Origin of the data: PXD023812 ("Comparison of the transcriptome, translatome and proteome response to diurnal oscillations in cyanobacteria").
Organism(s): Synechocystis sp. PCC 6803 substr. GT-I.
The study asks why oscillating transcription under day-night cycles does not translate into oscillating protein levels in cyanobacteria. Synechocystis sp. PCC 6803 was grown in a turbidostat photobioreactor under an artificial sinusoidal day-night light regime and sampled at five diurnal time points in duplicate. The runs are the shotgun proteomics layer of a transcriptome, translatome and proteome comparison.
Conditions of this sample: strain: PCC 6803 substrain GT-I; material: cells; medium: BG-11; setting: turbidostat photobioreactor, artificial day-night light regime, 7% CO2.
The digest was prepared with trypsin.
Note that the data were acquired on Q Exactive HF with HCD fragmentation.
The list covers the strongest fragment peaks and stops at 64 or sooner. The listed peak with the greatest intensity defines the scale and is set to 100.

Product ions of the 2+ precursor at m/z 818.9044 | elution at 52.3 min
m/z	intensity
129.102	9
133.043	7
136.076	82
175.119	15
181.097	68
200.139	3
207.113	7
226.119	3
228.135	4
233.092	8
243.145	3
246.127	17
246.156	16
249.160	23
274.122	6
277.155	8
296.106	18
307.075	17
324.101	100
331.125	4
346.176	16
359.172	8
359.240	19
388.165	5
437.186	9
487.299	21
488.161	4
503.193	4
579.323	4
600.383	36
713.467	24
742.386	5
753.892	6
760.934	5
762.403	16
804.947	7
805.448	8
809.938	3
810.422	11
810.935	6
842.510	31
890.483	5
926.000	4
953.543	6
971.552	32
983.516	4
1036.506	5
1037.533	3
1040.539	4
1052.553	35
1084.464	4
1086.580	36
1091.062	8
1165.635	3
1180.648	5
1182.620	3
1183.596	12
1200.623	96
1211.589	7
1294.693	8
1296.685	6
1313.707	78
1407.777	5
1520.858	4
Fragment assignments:
175.12 → y(1)
246.16 → y(2)
359.24 → y(3)
487.30 → y(4)
600.38 → y(5)
713.47 → y(6)
842.51 → y(7)
971.55 → y(8)
1086.58 → y(9)
1200.62 → y(10)
1313.71 → y(11)
324.10 → b(2)
437.19 → b(3)
953.54 → y(8)-H2O
1182.62 → y(10)-H2O
1183.60 → y(10)-NH3
1296.69 → y(11)-NH3
296.11 → a(2)
200.14 → internal-IN-CO
228.14 → internal-IN
246.13 → internal-C[Carbamidomethyl]I-CO
274.12 → internal-C[Carbamidomethyl]I
388.17 → internal-C[Carbamidomethyl]IN
488.16 → internal-NDEE
503.19 → internal-C[Carbamidomethyl]IND
133.04 → imm(C(cam))
136.08 → imm(Y)
Assignment: YC[Carbamidomethyl]INDEEILQLAR
Assignment confidence: almost certain
Next best: nothing close
Mods: carbamidomethylation on C2
Calculated monoisotopic mass: 1635.7927 Da
Matched intensity: 66%
Cleavages seen: 11 of 12
From protein: Phosphoenolpyruvate synthase (ppsA, Q55905)
Position in protein: 305-317
Organism: Synechocystis sp.
Neutral mass: 1635.794 Da